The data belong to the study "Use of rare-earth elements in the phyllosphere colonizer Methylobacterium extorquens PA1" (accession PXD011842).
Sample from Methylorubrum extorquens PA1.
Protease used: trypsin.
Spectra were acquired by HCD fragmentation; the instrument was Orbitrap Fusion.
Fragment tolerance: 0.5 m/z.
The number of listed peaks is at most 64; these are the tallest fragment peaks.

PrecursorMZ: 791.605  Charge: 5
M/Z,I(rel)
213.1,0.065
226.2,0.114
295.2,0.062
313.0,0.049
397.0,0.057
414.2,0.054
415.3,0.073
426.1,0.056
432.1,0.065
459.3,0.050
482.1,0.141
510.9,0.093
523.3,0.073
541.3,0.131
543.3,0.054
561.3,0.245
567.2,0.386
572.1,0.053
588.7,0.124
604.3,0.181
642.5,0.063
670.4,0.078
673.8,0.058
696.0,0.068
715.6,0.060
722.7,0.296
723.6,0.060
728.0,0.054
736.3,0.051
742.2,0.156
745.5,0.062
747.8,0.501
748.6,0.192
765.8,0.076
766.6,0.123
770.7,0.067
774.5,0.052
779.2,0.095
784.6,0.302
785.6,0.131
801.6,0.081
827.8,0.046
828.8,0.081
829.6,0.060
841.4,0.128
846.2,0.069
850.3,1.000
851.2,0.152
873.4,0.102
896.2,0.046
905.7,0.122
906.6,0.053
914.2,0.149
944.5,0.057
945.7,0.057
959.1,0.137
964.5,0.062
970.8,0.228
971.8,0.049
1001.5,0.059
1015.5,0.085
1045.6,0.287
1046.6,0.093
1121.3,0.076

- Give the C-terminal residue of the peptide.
  R (arginine).

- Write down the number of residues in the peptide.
  Number of residues: 36.

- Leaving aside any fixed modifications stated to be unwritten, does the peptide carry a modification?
  None.

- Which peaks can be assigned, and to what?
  [(850.3, "y7 or y16++"), (747.8, "y21+++"), (784.6, "y22-H2O+++ or b14-H2O++"), (722.7, "y13++"), (1045.6, "b9"), (970.8, "y27+++"), (914.2, "y17++"), (541.3, "y4"), (873.4, "b7"), (1046.6, "b9 M+1"), (1015.5, "y19++"), (828.8, "y23+++"), (801.6, "y15++"), (1121.3, "y21++"), (944.5, "b8")]

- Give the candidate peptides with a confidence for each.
  MRQEAEQATPQSLDQPDSDQPASPAATPRPVLLRPR - 99%

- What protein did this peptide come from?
  NUDIX hydrolase (KEC54_13370, A0AAX3WQV2), residues 1 to 36 (other genes whose proteins hold it: 1).

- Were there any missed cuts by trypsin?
  Missed cleavages: 1; C-terminal to R2.

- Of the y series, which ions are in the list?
  y4, y13, y15, y17, y19, y21, y23 and y27.

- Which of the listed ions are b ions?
  b7, b8 and b9.